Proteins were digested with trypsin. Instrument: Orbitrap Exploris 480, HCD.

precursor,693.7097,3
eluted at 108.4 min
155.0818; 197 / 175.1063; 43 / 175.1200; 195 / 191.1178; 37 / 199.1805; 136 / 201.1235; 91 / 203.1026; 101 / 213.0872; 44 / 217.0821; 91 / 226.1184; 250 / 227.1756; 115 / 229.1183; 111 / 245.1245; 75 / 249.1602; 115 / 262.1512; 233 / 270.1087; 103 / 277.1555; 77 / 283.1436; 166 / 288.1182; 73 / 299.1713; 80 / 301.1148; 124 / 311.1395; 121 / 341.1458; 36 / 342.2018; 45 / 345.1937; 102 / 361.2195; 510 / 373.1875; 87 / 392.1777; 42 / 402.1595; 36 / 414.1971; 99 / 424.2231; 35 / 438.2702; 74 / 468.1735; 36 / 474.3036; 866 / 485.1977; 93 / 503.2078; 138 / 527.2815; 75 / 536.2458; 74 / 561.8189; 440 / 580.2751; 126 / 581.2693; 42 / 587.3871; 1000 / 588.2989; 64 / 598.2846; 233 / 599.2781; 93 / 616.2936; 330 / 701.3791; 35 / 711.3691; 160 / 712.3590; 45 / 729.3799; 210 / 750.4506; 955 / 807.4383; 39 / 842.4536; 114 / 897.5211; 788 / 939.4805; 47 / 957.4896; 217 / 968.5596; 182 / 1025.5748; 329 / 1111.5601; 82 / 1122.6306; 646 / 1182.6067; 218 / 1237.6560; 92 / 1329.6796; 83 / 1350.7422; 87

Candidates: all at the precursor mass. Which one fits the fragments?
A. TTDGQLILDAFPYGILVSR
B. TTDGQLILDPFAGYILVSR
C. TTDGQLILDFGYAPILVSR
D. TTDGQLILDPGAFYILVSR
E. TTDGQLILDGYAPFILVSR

Candidate D, TTDGQLILDPGAFYILVSR.

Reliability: near certain, 99%
Assigned peaks: 587.3871 y5 | 750.4506 y6 | 474.3036 y4 | 897.5211 y7 | 1122.6306 y10 | 361.2195 y3 | 561.8189 y10^2 | 616.2936 b6 | 1025.5748 y9 | 226.1184 internal-PGA | 262.1512 y2 | 598.2846 b6-18 | 1182.6067 b12 | 957.4896 b9 | 729.3799 b7 | 155.0818 internal-PG | 175.1200 y1 | 968.5596 y8 | 283.1436 internal-FY-28 | 711.3691 b7-18 | 503.2078 b5 | 199.1805 internal-LI-28 | 301.1148 internal-DGQ | 311.1395 internal-FY | 227.1756 internal-LI | 249.1602 internal-YI-28 | 229.1183 internal-LD | 270.1087 internal-DPG | 203.1026 b2 | 414.1971 internal-DGQL | 485.1977 b5-18 | 1237.6560 y11 | 217.0821 internal-TD | 201.1235 internal-LD-28 | 373.1875 internal-PGAF | 1350.7422 y12 | 1329.6796 b13 | 1111.5601 b11 | 299.1713 internal-GQL | 277.1555 internal-YI | 245.1245 y2-17 | 588.2989 a6 | 939.4805 b9-18 | 342.2018 internal-ILD | 213.0872 internal-DP | 175.1063 a2 | 402.1595 internal-TDGQ | 341.1458 internal-DPGA | 424.2231 internal-FYI | 701.3791 a7